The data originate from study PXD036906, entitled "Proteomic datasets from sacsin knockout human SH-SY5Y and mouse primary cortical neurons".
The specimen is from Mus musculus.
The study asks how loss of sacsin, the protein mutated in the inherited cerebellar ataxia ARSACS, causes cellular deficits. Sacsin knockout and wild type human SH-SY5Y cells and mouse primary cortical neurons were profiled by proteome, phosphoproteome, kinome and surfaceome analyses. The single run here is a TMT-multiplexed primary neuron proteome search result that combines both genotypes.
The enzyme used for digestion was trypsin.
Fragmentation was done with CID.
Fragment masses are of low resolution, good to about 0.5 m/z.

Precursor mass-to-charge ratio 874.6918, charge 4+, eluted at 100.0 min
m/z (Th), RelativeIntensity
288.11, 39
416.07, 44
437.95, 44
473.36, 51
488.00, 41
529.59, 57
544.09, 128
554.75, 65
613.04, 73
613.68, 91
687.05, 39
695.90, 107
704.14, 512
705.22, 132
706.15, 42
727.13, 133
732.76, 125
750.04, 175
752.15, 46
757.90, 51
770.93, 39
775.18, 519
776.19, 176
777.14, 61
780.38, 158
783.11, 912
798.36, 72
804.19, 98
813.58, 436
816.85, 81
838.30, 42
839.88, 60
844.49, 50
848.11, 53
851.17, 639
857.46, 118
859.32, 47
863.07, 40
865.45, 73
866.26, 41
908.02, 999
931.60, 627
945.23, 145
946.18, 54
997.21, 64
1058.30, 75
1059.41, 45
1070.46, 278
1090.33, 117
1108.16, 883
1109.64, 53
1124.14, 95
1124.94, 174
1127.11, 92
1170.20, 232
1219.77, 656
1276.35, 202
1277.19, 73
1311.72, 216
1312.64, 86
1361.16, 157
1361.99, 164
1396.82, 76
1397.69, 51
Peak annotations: 288.11 = y2 | 416.07 = y3 | 544.09 = y4 | 704.14 = y5 | 775.18 = y6 | 945.23 = y8 | 473.36 = y8^2 | 1058.30 = y9 | 1127.11 = y18^2 | 813.58 = y20^3 | 695.90 = b11^2 | 816.85 = b13^2 | 1090.33 = b17^2 | 1170.20 = b18^2 | 1276.35 = b20^2 | 1311.72 = b21^2 | 1361.16 = b22^2 | 1396.82 = b23^2 | 687.05 = y5-NH3 | 1219.77 = y20^2 or b19^2 | 1361.99 = y23-NH3^2 or y23-H2O^2 | 705.22 = y5 isotope | 776.19 = y6 isotope | 946.18 = y8 isotope | 1059.41 = y9 isotope
Likeliest peptide: [TMT6plex]-VLC[Carbamidomethyl]GPVTTSVFLEDC[Carbamidomethyl]RDC[Carbamidomethyl]VLAVAC[Carbamidomethyl]QQLR 0.99
Modified residues: a TMT 6/10/11-plex tag on the N-terminus, carbamidomethylation on C3, carbamidomethylation on C15, carbamidomethylation on C18 and carbamidomethylation on C24 | Elemental formula: C145[13C]4H248N41[15N]O46S4 | Monoisotopic mass: 3494.7345 Da | Precursor mass error: +1.0 ppm | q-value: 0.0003 | Measured neutral mass: 3494.738 Da